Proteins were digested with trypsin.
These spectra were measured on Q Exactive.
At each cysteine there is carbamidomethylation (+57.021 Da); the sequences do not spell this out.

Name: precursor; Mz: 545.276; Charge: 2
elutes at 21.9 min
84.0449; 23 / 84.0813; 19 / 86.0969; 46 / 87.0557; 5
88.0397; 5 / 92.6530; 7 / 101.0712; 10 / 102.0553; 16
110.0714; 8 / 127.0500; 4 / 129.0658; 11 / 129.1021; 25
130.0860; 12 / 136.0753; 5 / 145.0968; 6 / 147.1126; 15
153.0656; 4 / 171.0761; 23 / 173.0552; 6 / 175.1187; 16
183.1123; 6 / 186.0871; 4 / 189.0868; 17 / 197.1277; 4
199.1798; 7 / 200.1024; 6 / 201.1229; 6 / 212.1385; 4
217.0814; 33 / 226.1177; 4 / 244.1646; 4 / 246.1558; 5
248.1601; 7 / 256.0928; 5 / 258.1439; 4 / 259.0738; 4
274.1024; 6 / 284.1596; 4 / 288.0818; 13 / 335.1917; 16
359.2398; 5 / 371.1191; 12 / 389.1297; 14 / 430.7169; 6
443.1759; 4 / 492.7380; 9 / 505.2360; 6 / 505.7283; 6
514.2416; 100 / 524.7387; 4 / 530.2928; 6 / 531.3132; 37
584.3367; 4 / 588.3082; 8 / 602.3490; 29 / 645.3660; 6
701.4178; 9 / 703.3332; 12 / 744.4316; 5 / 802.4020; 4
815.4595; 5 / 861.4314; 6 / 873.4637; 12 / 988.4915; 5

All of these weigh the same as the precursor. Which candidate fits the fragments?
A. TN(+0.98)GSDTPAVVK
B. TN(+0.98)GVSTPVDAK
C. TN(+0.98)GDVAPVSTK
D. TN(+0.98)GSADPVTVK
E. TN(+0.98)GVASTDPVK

The answer is C, TN(+0.98)GDVAPVSTK. Ion types: b and y; matched: 5 for A, 5 for B, 11 for C, 5 for D and 5 for E.

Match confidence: 99%
Fragment annotation: 84.08 (immonium K-NH3) | 88.04 (immonium D) | 129.10 (y1-H2O) | 130.09 (y1-NH3) | 147.11 (y1) | 189.09 (a2) | 217.08 (b2) | 248.16 (y2) | 256.09 (b3-H2O) | 274.10 (b3) | 284.16 (int(PVS)) | 288.08 (int(N(+0.98)GD)) | 335.19 (y3) | 371.12 (b4-H2O) | 389.13 (b4) | 531.31 (y5) | 584.34 (y6-H2O) | 602.35 (y6) | 701.42 (y7) | 873.46 (y9) | 988.49 (y10)